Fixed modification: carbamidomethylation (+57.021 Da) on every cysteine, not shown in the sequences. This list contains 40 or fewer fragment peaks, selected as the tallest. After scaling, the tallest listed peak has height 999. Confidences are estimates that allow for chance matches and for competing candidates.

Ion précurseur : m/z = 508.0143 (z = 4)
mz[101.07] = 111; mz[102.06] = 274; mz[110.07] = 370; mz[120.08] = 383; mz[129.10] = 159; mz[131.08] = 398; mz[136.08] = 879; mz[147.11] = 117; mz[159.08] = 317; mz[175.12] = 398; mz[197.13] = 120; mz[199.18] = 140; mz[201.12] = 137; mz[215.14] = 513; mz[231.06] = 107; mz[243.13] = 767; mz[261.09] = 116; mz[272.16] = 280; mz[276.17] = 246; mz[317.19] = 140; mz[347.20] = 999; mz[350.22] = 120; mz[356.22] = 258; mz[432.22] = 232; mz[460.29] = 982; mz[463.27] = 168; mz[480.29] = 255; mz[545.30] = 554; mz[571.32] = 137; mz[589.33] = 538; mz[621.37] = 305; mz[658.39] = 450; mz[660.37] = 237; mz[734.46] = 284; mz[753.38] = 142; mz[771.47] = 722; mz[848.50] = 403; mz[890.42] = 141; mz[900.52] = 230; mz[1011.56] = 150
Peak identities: y1 +R at 175.12 | y2 +T at 276.17 | y3 +A at 347.20 | y4 +L at 460.29 | y5 +E at 589.33 | y6 +A at 660.37 | y8 +DD at 890.42 | b2 +SA at 159.08 | b3 +I at 272.16 | b6 +VHL at 621.37 | b7 +I at 734.46 | b8 +N at 848.50 | b9 +Y at 1011.56 | y5-H2O at 571.32 | a2 at 131.08 | int EL-CO at 215.14 | int DD at 231.06 | int EL at 243.13 | int IVH at 350.22 | immonium Q at 101.07 | immonium E at 102.06 | immonium H at 110.07 | immonium Y at 136.08
Leading candidate: SAIVHLINYQDDAELATR, confident
Mods: none
Calculated monoisotopic mass: 2028.0276 Da
Share of listed intensity explained: 67%
Bonds covered: 13 of 17
Protein's organism: Homo sapiens

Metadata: The sample derives from Homo sapiens. Sample conditions: material: bladder tissue; method: LC-MS/MS, Q Exactive HF. Digestion: trypsin. Fragmentation method: HCD.